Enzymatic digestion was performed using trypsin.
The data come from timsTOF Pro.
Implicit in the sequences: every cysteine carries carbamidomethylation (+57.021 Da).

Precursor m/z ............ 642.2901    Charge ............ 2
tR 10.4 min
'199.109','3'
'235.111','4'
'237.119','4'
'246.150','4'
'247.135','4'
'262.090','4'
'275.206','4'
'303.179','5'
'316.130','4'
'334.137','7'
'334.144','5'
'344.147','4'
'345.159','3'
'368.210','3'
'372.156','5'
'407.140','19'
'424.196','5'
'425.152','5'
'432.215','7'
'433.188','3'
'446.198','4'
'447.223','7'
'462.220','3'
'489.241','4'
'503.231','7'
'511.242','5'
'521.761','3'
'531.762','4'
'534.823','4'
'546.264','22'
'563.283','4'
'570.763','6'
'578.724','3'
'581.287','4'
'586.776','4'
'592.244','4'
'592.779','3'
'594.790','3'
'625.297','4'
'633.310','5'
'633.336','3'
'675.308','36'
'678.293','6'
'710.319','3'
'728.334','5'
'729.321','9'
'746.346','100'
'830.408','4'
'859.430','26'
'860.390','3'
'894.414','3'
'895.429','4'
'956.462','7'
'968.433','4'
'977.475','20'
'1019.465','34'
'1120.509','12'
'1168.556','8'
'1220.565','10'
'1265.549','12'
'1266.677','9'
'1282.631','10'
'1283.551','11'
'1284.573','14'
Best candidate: YTCIAENEAGR, 99%
Modifications: only the fixed ones
Monoisotopic mass: 1282.5612 Da
Mass error: +3.5 ppm
Share of listed intensity explained: 50%
Bond coverage: 7 of 10
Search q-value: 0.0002
Order not shown by the fragments: N7-E8, A9-R11
Labelled peaks: 303.179: y3 +AGR; 546.264: y5 +NE; 675.308: y6 +E; 746.346: y7 +A; 859.430: y8 +I; 1019.465: y9 +C; 1120.509: y10 +T; 425.152: b3 +YTC; 728.334: y7-H2O; 729.321: y7-NH3; 407.140: b3-H2O; 345.159: int. CIA; 372.156: int. NEAG